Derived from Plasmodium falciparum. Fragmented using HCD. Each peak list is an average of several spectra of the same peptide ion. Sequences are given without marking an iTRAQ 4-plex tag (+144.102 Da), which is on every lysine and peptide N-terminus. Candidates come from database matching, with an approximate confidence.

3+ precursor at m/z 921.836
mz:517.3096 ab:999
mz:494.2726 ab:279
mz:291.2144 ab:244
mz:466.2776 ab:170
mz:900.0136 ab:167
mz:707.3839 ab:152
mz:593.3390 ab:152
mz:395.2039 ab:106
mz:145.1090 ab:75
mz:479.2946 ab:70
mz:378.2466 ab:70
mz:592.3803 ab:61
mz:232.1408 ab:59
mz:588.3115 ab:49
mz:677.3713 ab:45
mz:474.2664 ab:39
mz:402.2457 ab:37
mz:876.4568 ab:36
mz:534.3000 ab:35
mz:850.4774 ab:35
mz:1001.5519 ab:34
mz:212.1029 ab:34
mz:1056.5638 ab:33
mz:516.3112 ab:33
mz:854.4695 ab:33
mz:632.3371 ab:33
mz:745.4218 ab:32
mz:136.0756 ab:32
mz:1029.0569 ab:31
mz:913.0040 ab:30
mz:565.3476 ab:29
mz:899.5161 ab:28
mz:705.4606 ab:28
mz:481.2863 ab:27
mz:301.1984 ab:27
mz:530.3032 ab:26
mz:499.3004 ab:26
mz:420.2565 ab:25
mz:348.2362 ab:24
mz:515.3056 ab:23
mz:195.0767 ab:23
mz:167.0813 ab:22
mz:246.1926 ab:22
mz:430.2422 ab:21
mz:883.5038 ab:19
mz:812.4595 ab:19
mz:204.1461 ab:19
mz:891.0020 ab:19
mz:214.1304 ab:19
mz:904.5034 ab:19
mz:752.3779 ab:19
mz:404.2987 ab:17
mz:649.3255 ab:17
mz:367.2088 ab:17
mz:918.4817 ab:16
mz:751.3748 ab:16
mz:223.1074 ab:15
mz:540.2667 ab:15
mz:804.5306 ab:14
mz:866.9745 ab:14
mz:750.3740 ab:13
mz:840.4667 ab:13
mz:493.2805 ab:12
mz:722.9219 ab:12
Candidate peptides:
1) SYVVNPNIFGEAKPVDIDPEK 99%
Molecular formula: C118[13C]9H199N28[15N]3O37
Theoretical neutral mass: 2762.4856 Da
Bond coverage: 13 of 20
Marked peaks: 136.08 Y immonium, 145.11 tag ion, 204.15 a1, 212.10 NP internal, 232.14 b1, 291.21 y1, 367.21 a2, 395.20 b2, 402.25 y2-H2O, 420.26 y2, 466.28 a3, 494.27 b3, 499.30 y3-H2O, 517.31 y3, 530.30 GEAK internal, 540.27 PVDID internal, 565.35 a4, 593.34 b4, 632.34 y4, 707.38 b5, 745.42 y5, 854.47 b13 2+, 866.97 y13 2+, 918.48 b7, 1029.06 y16 2+, 1056.56 y8